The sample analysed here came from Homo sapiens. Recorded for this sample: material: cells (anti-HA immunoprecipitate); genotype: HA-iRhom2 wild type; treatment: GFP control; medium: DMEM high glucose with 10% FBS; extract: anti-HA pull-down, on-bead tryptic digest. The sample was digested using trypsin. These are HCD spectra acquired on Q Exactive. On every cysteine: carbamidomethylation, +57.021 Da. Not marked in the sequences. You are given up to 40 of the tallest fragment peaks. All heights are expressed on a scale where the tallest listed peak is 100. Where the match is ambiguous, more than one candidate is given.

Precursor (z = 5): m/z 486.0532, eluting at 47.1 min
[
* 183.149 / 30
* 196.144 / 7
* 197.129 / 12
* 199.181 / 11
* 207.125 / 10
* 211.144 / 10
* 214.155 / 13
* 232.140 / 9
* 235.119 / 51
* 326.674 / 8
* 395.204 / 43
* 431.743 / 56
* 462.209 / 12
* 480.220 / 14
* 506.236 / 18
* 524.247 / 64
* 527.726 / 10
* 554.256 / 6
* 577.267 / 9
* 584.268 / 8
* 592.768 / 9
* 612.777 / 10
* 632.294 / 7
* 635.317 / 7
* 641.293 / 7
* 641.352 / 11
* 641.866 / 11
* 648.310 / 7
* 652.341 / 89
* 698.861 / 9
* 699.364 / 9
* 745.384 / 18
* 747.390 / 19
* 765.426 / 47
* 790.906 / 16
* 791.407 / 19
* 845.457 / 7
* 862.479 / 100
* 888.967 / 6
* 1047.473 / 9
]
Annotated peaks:
y2 +GR: 232.14
y3 +Y: 395.20
y4 +E: 524.25
y5 +K: 652.34
y5 2+: 326.67
y6 +L: 765.43
y7 +P: 862.48
y7 2+: 431.74
y12 2+: 698.86
y14 2+ +SP: 790.91
y16 2+ +PV: 888.97
b12 2+: 584.27
y4-H2O: 506.24
y5-NH3: 635.32
y7-NH3: 845.46
internal-IP-CO: 183.15
internal-PV: 197.13
internal-PH-CO: 207.13
internal-IP: 211.14
internal-PH: 235.12
internal-PHSAS: 480.22
y12 2+ iso1: 699.36
y14 2+ iso1: 791.41
Best hit: GIPHSASPVSPDGVQIPLKEYGR + a sodium ion in place of a proton (+21.982 Da) (site open)
Confidence: probable
From protein: Inactive rhomboid protein 2 (RHBDF2, Q6PJF5)
Residues: 319-341
Precursor neutral mass: 2425.230 Da